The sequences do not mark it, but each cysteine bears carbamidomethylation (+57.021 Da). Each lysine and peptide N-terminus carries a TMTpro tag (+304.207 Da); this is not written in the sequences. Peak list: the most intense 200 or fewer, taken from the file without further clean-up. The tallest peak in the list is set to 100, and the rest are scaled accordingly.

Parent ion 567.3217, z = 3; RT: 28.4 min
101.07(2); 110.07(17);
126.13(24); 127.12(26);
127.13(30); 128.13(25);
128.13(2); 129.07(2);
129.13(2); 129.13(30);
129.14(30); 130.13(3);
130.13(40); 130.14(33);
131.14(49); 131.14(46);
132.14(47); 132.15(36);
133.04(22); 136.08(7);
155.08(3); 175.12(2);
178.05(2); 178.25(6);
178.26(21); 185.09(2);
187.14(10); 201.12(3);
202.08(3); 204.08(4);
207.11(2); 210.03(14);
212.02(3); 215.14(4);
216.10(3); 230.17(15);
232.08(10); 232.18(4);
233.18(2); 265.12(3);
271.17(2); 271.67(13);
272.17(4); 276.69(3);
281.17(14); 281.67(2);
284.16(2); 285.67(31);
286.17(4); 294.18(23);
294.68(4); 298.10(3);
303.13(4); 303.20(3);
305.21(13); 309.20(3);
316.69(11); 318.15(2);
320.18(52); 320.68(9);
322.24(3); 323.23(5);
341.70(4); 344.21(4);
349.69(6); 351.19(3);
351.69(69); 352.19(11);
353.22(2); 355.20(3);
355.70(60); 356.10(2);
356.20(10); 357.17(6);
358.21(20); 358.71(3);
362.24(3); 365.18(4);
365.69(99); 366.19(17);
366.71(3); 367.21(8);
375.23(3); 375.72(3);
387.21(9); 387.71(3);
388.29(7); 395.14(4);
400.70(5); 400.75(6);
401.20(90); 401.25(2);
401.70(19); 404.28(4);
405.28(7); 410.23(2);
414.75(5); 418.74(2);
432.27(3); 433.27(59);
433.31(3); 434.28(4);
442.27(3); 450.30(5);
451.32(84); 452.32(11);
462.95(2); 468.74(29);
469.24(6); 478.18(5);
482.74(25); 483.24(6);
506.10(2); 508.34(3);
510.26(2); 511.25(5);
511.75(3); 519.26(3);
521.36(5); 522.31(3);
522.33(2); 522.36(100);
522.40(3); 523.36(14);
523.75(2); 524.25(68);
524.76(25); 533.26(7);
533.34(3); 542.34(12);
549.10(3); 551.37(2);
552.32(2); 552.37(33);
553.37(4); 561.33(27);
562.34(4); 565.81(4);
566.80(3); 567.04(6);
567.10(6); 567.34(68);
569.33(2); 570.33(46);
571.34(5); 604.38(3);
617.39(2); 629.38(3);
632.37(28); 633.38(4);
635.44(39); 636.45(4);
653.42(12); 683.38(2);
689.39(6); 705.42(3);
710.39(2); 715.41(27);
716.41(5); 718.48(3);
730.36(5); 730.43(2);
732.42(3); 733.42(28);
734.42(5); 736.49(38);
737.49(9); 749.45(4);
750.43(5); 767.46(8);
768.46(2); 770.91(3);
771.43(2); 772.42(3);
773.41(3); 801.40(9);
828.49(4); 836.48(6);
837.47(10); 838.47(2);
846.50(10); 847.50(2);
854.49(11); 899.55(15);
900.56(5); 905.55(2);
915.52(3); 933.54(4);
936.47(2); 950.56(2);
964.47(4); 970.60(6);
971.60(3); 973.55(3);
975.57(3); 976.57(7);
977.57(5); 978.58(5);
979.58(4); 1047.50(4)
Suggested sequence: QHCAYTIAK, probability 99%
Elemental formula: C63[13C]14H124N16[15N]4O20S | Calculated mass: 1698.9373 Da | Explained intensity: 58% | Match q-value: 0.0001
Fragment assignments:
m/z 451.32: y(1)
m/z 522.36: y(2)
m/z 635.44: y(3)
m/z 736.49: y(4)
m/z 899.55: y(5)
m/z 970.60: y(6)
m/z 433.27: b(1)
m/z 570.33: b(2)
m/z 285.67: b(2)^2
m/z 730.36: b(3)
m/z 365.69: b(3)^2
m/z 801.40: b(4)
m/z 401.20: b(4)^2
m/z 964.47: b(5)
m/z 482.74: b(5)^2
m/z 533.26: b(6)^2
m/z 433.31: y(1)-H2O
m/z 718.48: y(4)-H2O
m/z 552.32: b(2)-H2O
m/z 357.17: b(3)-NH3^2
m/z 1047.50: b(6)-H2O
m/z 524.25: b(6)-H2O^2
m/z 405.28: a(1)
m/z 542.34: a(2)
m/z 936.47: a(5)
m/z 187.14: TI-CO internal
m/z 204.08: CA-CO internal
m/z 215.14: TI internal
m/z 232.08: CA internal
m/z 265.12: YT internal
m/z 298.10: HC internal
m/z 395.14: CAY internal
m/z 101.07: immonium Q
m/z 110.07: immonium H
m/z 133.04: immonium C(cam)
m/z 136.08: immonium Y
m/z 305.21: intact tag
m/z 126.13: tag reporter
m/z 127.12: tag reporter
m/z 127.13: tag reporter
m/z 128.13: tag reporter
m/z 128.13: tag reporter
m/z 129.13: tag reporter
m/z 129.13: tag reporter
m/z 129.14: tag reporter
m/z 130.13: tag reporter
m/z 130.13: tag reporter
m/z 130.14: tag reporter
m/z 131.14: tag reporter
m/z 131.14: tag reporter
m/z 132.14: tag reporter
m/z 132.15: tag reporter
m/z 286.17: b(2)^2+i
m/z 366.19: b(3)^2+i
m/z 401.70: b(4)^2+i
m/z 434.28: b(1)+i
m/z 452.32: y(1)+i
m/z 483.24: b(5)^2+i
m/z 523.36: y(2)+i
m/z 524.76: b(6)-H2O^2+i
m/z 571.34: b(2)+i
m/z 636.45: y(3)+i
m/z 737.49: y(4)+i
m/z 900.56: y(5)+i
m/z 971.60: y(6)+i
Another precursor seems to contribute: GAQATLSNTTK (3+), giving y(2) 552.37, b(3) 561.33, b(4) 632.37, y(3) 653.42, b(5) 733.42, y(4) 767.46, b(6) 846.50, y(5) 854.49, b(7) 933.54

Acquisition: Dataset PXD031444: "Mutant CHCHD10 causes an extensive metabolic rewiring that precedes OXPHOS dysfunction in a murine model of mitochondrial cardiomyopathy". The sample was obtained from Mus musculus. Enzyme used for proteolysis: trypsin. How were the spectra acquired? On Orbitrap Fusion Lumos, using HCD.